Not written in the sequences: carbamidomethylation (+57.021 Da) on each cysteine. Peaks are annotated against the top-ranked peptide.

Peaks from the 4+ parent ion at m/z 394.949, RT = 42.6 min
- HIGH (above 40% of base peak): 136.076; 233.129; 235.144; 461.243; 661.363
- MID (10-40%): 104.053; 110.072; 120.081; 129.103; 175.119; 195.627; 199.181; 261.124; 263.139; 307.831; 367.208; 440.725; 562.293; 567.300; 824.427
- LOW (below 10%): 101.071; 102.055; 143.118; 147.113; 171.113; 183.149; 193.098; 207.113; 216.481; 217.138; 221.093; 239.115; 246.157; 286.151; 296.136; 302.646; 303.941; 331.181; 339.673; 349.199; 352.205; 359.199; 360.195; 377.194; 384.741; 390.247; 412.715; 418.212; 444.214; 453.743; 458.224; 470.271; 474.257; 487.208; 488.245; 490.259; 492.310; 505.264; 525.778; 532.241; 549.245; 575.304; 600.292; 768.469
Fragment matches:
y1 175.12
y5 567.30
y8^2 458.22
b4 418.21
y6-17^2 339.67
int(HGT) 296.14
imm Q 101.07
imm M 104.05
imm H 110.07
imm Y 136.08
Peptide: KGTMMIGYQPHGTR - fairly high
PTMs: none; Explained intensity: 23%; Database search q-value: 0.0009; Protein: Cysteine sulfinic acid decarboxylase (Csad, Q9DBE0); Measured neutral mass: 1575.767 Da; Stretches of unproven order: K1-M4, M5-I6, G7-Q9, P10-T13
Likely interfering peptide: YVPYVGDSKR (3+, m/z 395.21): b2 263.14, b3 360.20, y3 390.25, y5 562.29, y6 661.36, y7 824.43

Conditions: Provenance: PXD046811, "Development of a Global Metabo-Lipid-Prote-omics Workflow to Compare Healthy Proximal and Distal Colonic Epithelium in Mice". Sample source (organism): Mus musculus. Sample details: genotype: wild type; health: healthy. Proteins were cut into peptides with trypsin. The fragmentation method was HCD, and the measurements were made on Q Exactive HF-X.